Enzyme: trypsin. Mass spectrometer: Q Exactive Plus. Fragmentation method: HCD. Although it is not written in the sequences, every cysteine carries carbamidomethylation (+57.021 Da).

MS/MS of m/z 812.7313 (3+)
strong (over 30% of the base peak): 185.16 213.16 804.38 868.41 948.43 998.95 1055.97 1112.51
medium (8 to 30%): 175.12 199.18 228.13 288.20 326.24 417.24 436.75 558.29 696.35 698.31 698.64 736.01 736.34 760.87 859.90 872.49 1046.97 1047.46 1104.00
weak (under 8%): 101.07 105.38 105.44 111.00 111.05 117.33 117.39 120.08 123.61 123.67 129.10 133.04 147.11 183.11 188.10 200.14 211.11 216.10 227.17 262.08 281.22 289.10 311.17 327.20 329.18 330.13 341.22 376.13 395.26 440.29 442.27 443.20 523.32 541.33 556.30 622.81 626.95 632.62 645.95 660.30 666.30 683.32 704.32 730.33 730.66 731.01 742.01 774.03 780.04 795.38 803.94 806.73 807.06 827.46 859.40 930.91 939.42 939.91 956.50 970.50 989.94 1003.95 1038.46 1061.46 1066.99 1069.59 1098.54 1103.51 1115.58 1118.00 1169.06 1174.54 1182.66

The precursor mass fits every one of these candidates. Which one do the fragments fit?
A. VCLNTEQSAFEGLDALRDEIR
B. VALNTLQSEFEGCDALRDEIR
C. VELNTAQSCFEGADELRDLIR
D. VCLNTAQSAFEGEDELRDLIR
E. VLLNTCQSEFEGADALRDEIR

Choose E, VLLNTCQSEFEGADALRDEIR.

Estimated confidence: confident
Assigned peaks:
immonium Q 101.07
immonium F 120.08
immonium C(cam) 133.04
y1+ 175.12
a2+ 185.16
int. NT-CO 188.10
int. LL-CO 199.18
int. LN-CO 200.14
b2+ 213.16
int. NT 216.10
int. LL 227.17
int. LN 228.13
int. TC 262.08
y2+ 288.20
int. CQ 289.10
int. LNT-H2O 311.17
b3+ 326.24
int. LNT 329.18
int. LLN 341.22
int. NTC 376.13
y3+ 417.24
y7++ 436.75
b4+ 440.29
int. LLNT 442.27
b5-H2O+ 523.32
b5+ 541.33
y10++ 558.29
y11++ 622.81
y12++ 696.35
y18+++ 704.32
y19+++ 742.01
y13++ 760.87
y14-H2O++ 795.38
y14++ 804.38
parent-H2O+++ 806.73
parent-NH3+++ 807.06
y15-H2O++ 859.40
y15-NH3++ 859.90
y15++ 868.41
y7+ 872.49
y16-H2O++ 939.42
y16-NH3++ 939.91
y16++ 948.43
y8-NH3+ 970.50
y17-H2O++ 989.94
y17++ 998.95
y18-H2O++ 1046.97
y18-NH3++ 1047.46
y18++ 1055.97
y10-NH3+ 1098.54
y19-H2O++ 1103.51
y19-NH3++ 1104.00
y19++ 1112.51
y10+ 1115.58
y20++ 1169.06